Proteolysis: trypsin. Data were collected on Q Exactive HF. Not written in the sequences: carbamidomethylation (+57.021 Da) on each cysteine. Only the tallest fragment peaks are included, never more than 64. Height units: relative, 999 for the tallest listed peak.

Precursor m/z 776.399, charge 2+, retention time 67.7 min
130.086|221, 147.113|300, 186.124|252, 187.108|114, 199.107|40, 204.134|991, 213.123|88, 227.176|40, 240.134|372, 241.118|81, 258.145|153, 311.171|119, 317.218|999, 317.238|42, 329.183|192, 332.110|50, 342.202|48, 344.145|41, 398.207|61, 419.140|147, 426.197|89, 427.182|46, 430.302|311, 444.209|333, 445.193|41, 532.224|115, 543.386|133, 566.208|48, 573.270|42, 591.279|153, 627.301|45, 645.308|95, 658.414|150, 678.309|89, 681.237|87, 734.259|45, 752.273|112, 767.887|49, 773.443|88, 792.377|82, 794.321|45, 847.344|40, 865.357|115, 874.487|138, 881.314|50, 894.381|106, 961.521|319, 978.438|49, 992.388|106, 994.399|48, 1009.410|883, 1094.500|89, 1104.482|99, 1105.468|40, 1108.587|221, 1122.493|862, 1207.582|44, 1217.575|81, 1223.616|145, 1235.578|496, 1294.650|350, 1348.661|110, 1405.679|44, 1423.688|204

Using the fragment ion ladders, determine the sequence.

In neutral form, the 2+ precursor at m/z 776.399 has a mass of 1550.783 Da.

y series | from C-terminus | start H2O + H+ (19.018):
y1 147.113: +128.095 = K
y2 204.134: +57.021 = G
y3 317.218: +113.084 = L/I
y4 430.302: +113.084 = L/I
y5 543.386: +113.084 = L/I
y6 658.414: +115.028 = D
y7 773.443: +115.029 = D
y8 874.487: +101.044 = T
y9 961.521: +87.034 = S
y10 1108.587: +147.066 = F
y11 1223.616: +115.029 = D
y12 1294.650: +71.034 = A
y13 1423.688: +129.038 = E
How far from the last y ion to MH+? 128.10 = K

Start at 1.007 (a proton) and follow the b series from the N-terminus:
b2 258.145: +257.138 = maybe E + K, or R + T; order not shown
b3 329.183: +71.038 = A
b4 444.209: +115.026 = D
b5 591.279: +147.070 = F
b6 678.309: +87.030 = S
b8 894.381: +216.072 = maybe D + T, or E + S; order not shown
b9 1009.410: +115.029 = D
b10 1122.493: +113.083 = L/I
b11 1235.578: +113.085 = L/I
b12 1348.661: +113.083 = L/I
b13 1405.679: +57.018 = G
Going from the last b ion to the whole peptide (MH+ minus water): 128.10 = K

The matched sequence, KEADFSTDDIILGK, has a theoretical mass of 1550.783 Da. These steps cannot tell L from I.

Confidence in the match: secure
Labelled peaks: y1 147.11; y2 204.13; y3 317.22; y4 430.30; y5 543.39; y6 658.41; y7 773.44; y8 874.49; y9 961.52; y10 1108.59; y11 1223.62; y12 1294.65; y13 1423.69; b2 258.15; b3 329.18; b4 444.21; b5 591.28; b6 678.31; b8 894.38; b9 1009.41; b10 1122.49; b11 1235.58; b12 1348.66; b13 1405.68; y1-NH3 130.09; y2-H2O 186.12; y2-NH3 187.11; b2-H2O 240.13; b2-NH3 241.12; b3-H2O 311.17; b4-H2O 426.20; b4-NH3 427.18; b5-H2O 573.27; b9-NH3 992.39; b10-H2O 1104.48; b10-NH3 1105.47; b11-H2O 1217.58; a10 1094.50; a11 1207.58; p-NH3^2+ 767.89; int(II) 227.18; int(TDD) 332.11; int(DII) 342.20; int(DDI) 344.15; int(STDD) 419.14; int(TDDI) 445.19